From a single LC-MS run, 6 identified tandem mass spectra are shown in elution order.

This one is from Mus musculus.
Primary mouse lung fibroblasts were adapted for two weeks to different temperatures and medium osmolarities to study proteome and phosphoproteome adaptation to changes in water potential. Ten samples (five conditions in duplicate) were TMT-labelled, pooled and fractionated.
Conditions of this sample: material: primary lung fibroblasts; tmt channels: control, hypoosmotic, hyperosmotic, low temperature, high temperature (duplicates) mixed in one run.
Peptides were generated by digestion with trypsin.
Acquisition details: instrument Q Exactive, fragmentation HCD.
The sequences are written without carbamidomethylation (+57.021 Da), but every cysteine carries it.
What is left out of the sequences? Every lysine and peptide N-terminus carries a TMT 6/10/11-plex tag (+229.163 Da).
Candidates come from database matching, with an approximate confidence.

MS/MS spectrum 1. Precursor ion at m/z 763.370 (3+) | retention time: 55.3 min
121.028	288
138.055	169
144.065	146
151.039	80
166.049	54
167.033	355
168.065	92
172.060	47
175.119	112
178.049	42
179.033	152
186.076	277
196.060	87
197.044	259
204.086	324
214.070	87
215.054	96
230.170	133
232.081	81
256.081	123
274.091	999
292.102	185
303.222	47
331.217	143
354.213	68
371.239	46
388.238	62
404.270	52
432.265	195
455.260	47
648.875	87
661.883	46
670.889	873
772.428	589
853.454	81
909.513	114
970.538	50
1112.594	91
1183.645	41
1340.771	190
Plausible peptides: {"TTPPTAATPVR plus O-linked sugar of composition HexNAc1Hex1NeuAc2 (+947.323 Da), site not determined": "90%"}
Matched peaks: 175.119 y1, 371.239 y3, 909.513 y9, 455.260 y9^2+, 331.217 b1, 432.265 b2, 970.538 b8, 354.213 y3-17, 303.222 a1, 404.270 a2, 138.055 oxonium HexNAc fragment, 144.065 oxonium HexNAc fragment, 168.065 oxonium HexNAc-2H2O, 186.076 oxonium HexNAc-H2O, 204.086 oxonium HexNAc, 274.091 oxonium NeuAc-H2O, 292.102 oxonium NeuAc, 670.889 Y0^2+, 772.428 Y1^2+, 1340.771 Y0, 230.170 whole tag

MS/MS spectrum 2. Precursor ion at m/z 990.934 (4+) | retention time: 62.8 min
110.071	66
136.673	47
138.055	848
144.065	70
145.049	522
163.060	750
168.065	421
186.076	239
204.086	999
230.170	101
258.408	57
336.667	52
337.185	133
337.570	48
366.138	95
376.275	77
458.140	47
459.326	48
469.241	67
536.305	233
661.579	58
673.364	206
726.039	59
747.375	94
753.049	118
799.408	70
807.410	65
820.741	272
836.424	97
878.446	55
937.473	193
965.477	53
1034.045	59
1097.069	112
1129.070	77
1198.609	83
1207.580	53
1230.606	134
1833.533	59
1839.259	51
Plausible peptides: {"LM(ox)STEASQN(HexNAc2Hex8)ITYHCK via the M+1 peak": "90%"}
Matched peaks: 376.275 y1, 536.305 y2, 673.364 y3, 337.185 y3^2+, 836.424 y4, 937.473 y5, 469.241 y5^2+, 807.410 b5, 878.446 b6, 965.477 b7, 1207.580 b9, 138.055 oxonium HexNAc fragment, 144.065 oxonium HexNAc fragment, 168.065 oxonium HexNAc-2H2O, 186.076 oxonium HexNAc-H2O, 204.086 oxonium HexNAc, 366.138 oxonium HexHexNAc, 753.049 Y0^3+, 820.741 Y1^3+, 1129.070 Y0^2+, 1230.606 Y1^2+, 110.071 H immonium, 230.170 whole tag

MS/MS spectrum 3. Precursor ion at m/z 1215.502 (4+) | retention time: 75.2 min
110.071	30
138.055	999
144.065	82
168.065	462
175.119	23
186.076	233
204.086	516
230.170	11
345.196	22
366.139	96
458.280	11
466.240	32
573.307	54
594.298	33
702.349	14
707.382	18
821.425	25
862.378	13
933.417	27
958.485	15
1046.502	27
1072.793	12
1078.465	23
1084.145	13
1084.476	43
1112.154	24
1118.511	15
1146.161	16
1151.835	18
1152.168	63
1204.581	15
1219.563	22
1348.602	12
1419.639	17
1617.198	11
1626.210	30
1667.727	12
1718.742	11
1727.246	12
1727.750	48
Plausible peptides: {"DLDECALGTHNCSEAETCHNIQGSFR carrying about 1607 Da of N-glycan of unsettled composition, taking the precursor as the M+2 isotope peak": "90%"}
Matched peaks: 175.119 y1, 466.240 y4, 594.298 y5, 707.382 y6, 821.425 y7, 958.485 y8, 1118.511 y9, 1219.563 y10, 1348.602 y11, 1419.639 y12, 345.196 b1, 458.280 b2, 573.307 b3, 702.349 b4, 862.378 b5, 933.417 b6, 1046.502 b7, 138.055 oxonium HexNAc fragment, 144.065 oxonium HexNAc fragment, 168.065 oxonium HexNAc-2H2O, 186.076 oxonium HexNAc-H2O, 204.086 oxonium HexNAc, 366.139 oxonium HexHexNAc, 1084.145 Y0^3+, 1151.835 Y1^3+, 1727.246 Y1^2+, 110.071 H immonium, 230.170 whole tag, 1084.476 Y0^3+ isotope, 1152.168 Y1^3+ isotope, 1727.750 Y1^2+ isotope

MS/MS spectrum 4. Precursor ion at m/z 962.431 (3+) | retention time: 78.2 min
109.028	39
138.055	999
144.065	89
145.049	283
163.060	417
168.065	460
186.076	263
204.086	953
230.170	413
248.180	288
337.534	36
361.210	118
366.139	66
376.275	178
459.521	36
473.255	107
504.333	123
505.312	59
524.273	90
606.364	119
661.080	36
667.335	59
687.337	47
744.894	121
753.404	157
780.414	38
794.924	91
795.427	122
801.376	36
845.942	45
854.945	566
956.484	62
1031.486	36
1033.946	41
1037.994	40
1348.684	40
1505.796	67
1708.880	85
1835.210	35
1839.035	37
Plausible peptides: {"MYYN(HexNAc2Hex6)VTEK via the M+1 peak": "90%"}
Matched peaks: 376.275 y1, 505.312 y2, 606.364 y3, 361.210 b1, 524.273 b2, 687.337 b3, 801.376 b4, 138.055 oxonium HexNAc fragment, 144.065 oxonium HexNAc fragment, 168.065 oxonium HexNAc-2H2O, 186.076 oxonium HexNAc-H2O, 204.086 oxonium HexNAc, 366.139 oxonium HexHexNAc, 753.404 Y0^2+, 854.945 Y1^2+, 956.484 Y2^2+, 1505.796 Y0, 1708.880 Y1, 230.170 whole tag

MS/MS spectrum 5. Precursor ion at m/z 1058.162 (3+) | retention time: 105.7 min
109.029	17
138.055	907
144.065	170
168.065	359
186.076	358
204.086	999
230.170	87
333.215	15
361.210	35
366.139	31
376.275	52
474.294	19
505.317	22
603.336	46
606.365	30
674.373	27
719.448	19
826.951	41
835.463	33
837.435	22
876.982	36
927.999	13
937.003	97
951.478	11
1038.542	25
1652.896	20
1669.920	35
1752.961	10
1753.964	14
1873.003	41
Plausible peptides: {"MLEAYN(HexNAc5Hex3)LTEK via the M+1 peak": "90%"}
Matched peaks: 376.275 y1, 505.317 y2, 606.365 y3, 719.448 y4, 361.210 b1, 474.294 b2, 603.336 b3, 674.373 b4, 837.435 b5, 951.478 b6, 333.215 a1, 138.055 oxonium HexNAc fragment, 144.065 oxonium HexNAc fragment, 168.065 oxonium HexNAc-2H2O, 186.076 oxonium HexNAc-H2O, 204.086 oxonium HexNAc, 366.139 oxonium HexHexNAc, 835.463 Y0^2+, 937.003 Y1^2+, 1038.542 Y2^2+, 1669.920 Y0, 1873.003 Y1, 230.170 whole tag

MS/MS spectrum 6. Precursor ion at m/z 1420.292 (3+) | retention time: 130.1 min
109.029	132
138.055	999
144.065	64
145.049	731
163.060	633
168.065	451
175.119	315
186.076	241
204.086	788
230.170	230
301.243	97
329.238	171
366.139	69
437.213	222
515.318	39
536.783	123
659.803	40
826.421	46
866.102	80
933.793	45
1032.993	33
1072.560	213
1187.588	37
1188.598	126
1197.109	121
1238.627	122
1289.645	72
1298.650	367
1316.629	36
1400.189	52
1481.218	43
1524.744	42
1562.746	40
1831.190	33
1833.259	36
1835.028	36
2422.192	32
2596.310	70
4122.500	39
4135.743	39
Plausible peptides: {"VWN(HexNAc2Hex9)STFIEDYKDFDR via the M+1 peak": "90%"}
Matched peaks: 175.119 y1, 437.213 y3, 1072.560 y6, 536.783 y6^2+, 1187.588 y7, 1316.629 y8, 1032.993 y14^2+, 329.238 b1, 515.318 b2, 301.243 a1, 138.055 oxonium HexNAc fragment, 144.065 oxonium HexNAc fragment, 168.065 oxonium HexNAc-2H2O, 186.076 oxonium HexNAc-H2O, 204.086 oxonium HexNAc, 366.139 oxonium HexHexNAc, 866.102 Y1^3+, 933.793 Y2^3+, 1197.109 Y0^2+, 1298.650 Y1^2+, 1400.189 Y2^2+, 1481.218 Y3^2+, 2596.310 Y1, 230.170 whole tag, 1188.598 y7 isotope